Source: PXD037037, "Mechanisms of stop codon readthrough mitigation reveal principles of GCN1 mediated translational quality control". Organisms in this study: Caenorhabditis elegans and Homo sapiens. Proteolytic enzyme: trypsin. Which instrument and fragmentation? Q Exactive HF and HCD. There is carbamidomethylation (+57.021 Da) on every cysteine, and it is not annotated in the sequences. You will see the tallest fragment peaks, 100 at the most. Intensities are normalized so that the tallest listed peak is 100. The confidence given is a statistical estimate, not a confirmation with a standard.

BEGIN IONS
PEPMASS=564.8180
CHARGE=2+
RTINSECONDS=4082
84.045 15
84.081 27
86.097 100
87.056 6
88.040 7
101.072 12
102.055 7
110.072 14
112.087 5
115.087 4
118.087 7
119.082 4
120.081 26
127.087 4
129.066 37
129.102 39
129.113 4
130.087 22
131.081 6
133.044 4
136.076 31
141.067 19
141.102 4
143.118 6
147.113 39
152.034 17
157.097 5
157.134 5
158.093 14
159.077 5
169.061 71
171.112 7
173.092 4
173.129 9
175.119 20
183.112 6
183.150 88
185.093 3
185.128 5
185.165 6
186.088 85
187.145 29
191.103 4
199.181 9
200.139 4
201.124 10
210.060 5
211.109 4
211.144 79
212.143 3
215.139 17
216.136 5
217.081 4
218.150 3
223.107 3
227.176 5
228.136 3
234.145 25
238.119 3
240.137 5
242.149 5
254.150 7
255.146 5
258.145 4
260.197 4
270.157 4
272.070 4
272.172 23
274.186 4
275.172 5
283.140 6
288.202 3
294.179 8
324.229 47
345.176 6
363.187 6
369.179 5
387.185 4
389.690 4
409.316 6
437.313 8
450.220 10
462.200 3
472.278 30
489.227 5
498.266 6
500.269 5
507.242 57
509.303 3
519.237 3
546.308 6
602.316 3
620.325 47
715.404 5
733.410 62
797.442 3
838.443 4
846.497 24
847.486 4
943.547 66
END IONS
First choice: GQPLLIGSESK (99%)
PTMs: none
Theoretical neutral mass: 1127.6186 Da
Matched intensity: 69%
Backbone bonds with an ion: 9 of 10
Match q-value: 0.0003
Source protein: Methionine--tRNA ligase, cytoplasmic (mars-1, Q20970)
Peak annotations: y1 +K at 147.11, y2 +S at 234.15, y3 +E at 363.19, y4 +S at 450.22, y5 +G at 507.24, y6 +I at 620.33, y7 +L at 733.41, y8 +L at 846.50, y9 +P at 943.55, y9^2 at 472.28, b2 +GQ at 186.09, b3 +P at 283.14, y1-18 at 129.10, y1-17 at 130.09, y2-18 at 216.14, y3-18 at 345.18, y5-18 at 489.23, y6-18 at 602.32, y7-18 at 715.40, b2-17 at 169.06, a2 at 158.09, a3 at 255.15, IG-28 internal at 143.12, IG internal at 171.11, PL-28 internal at 183.15, LL-28 internal at 199.18, PL internal at 211.14, SE internal at 217.08, LL internal at 227.18, IGS internal at 258.15, PLL internal at 324.23, IGSE internal at 387.19, PLLI internal at 437.31, imm. E-18 at 84.05, imm. K-17 at 84.08, imm. L/I at 86.10, imm. Q at 101.07, imm. E at 102.06